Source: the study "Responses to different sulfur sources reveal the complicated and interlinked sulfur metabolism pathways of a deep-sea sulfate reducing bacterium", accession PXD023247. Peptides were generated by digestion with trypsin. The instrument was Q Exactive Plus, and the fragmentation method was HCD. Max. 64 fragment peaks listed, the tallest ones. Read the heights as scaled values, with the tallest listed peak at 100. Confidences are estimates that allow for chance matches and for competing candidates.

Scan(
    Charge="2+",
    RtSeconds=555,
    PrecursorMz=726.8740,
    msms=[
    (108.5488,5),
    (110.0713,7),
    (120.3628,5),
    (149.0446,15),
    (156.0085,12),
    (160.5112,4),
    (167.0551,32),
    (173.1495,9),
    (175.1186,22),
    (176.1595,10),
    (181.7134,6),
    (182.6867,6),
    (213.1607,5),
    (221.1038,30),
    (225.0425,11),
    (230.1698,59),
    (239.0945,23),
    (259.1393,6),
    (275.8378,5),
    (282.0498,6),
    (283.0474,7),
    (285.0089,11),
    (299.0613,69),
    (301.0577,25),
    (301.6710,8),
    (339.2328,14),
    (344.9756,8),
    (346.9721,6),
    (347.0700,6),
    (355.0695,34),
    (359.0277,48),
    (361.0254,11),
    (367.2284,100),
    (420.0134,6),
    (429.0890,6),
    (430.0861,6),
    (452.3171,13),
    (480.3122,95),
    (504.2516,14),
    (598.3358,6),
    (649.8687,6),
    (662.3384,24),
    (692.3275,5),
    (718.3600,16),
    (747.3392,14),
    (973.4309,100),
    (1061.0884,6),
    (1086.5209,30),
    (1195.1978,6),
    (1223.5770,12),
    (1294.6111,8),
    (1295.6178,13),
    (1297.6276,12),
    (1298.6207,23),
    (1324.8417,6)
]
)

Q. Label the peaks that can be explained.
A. y9 973.4309 | b1 367.2284 | b2 480.3122 | whole tag 230.1698 | y10 1086.5209 | y1 175.1186 | prec-NH3++ 718.3600 | a1 339.2328 | y5 504.2516 | y7 747.3392 | a2 452.3171 | Imm-H 110.0713 | y2-NH3 259.1393

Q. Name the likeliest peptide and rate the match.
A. (tmt)-HLPENENGGTR, probability 98%

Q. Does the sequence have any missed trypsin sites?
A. None present.

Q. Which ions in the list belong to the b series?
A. b1 and b2.